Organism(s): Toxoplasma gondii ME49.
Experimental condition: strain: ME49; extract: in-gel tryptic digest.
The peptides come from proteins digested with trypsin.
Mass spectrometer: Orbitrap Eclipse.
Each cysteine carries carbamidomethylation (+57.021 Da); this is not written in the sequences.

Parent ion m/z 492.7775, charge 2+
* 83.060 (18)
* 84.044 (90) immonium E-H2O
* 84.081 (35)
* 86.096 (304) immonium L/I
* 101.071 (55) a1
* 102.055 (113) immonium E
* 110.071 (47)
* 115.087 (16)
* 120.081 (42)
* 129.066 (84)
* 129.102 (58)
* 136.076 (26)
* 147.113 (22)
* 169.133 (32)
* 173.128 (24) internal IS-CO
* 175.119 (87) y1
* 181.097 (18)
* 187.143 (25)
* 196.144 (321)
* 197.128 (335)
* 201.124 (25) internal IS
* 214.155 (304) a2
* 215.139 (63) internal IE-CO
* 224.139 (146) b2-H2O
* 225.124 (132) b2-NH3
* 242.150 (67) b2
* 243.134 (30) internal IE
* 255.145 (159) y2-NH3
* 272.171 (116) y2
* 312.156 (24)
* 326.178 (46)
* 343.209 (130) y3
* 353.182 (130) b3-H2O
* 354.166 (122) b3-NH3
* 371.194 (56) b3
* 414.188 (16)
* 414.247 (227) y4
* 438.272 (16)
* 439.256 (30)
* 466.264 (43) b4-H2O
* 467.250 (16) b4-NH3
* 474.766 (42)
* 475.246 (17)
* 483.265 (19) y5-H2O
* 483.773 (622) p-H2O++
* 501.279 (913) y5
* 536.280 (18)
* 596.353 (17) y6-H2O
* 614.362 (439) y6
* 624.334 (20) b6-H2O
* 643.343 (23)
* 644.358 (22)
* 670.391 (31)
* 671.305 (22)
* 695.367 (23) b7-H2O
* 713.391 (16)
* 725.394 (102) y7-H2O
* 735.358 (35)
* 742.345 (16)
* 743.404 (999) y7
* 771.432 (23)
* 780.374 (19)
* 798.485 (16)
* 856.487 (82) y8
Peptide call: QIEISAAPR
Confidence: 0.99
Lower-ranked matches: none close
Modified residues: none
Precursor mass error: +0.5 ppm
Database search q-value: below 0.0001
Protein match: AP2 domain transcription factor AP2X-4 (AP2X4, S8GEQ8)